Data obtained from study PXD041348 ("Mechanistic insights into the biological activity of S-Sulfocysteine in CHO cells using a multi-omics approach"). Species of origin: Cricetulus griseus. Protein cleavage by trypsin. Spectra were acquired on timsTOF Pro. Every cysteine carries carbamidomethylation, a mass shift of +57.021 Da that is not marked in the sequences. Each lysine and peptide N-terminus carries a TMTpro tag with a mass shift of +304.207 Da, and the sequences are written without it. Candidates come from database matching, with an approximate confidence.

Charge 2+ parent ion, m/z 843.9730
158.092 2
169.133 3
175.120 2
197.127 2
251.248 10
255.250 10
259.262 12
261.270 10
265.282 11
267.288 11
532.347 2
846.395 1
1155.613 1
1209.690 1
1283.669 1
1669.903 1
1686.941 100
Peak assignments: 175.12 = y(1), 846.40 = y(9), 1155.61 = y(12), 1283.67 = y(14), 532.35 = b(3), 158.09 = y(1)-NH3, 1686.94 = parent
Best match: VGAPVIGLNDSGGAR
Confidence: fairly confident, 90%
Molecular formula: C66[13C]7H124N20[15N]2O23 | Calculated mass: 1685.9385 Da | Explained intensity: 60% | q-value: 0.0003 | Stretches of unproven order: G2-A3, P4-I6, G7-A14